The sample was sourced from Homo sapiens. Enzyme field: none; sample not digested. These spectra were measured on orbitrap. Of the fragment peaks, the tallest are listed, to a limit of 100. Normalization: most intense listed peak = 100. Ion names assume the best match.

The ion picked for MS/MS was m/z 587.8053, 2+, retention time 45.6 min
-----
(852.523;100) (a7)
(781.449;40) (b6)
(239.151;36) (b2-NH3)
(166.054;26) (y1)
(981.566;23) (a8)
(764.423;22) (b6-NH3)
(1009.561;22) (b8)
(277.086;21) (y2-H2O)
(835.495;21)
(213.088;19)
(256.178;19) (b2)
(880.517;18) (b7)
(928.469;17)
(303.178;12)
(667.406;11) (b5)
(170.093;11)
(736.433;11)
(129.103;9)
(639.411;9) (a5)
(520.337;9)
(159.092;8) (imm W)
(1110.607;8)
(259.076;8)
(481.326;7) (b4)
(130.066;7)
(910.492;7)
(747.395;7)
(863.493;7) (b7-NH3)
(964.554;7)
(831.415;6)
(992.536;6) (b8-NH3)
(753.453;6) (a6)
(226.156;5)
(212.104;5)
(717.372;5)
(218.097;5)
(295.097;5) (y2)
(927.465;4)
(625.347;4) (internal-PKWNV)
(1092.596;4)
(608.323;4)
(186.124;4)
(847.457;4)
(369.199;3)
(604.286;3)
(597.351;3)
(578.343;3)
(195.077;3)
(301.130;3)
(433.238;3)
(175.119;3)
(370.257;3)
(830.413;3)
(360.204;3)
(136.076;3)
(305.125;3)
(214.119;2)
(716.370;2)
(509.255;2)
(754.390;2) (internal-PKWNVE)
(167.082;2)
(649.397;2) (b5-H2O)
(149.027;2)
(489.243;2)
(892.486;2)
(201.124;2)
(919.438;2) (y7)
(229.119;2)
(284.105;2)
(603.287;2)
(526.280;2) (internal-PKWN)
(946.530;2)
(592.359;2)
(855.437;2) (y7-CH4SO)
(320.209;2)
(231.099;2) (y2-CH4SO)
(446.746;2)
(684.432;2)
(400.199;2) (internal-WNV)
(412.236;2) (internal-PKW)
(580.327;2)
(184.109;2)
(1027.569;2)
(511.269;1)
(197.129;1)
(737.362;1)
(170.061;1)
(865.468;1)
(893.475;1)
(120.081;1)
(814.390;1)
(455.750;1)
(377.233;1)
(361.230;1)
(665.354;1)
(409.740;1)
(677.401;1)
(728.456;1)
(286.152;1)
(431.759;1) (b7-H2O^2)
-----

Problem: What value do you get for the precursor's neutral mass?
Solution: Neutral mass = 2 × (m/z − 1.00728) = 1173.596 Da.

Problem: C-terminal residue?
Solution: M (methionine).

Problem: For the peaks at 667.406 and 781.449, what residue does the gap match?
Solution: The gap comes to 114.043. The residue that fits is asparagine (N), residue mass 114.043.

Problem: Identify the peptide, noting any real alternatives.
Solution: VRPKWNVEM(+15.99) (near certain)
Probable second peptide in the scan: NMPNLNADQR [z=2] - y1 175.119, y2 303.178, y4 489.243, y5 603.287, y6 716.370, y7 830.413, y8 927.465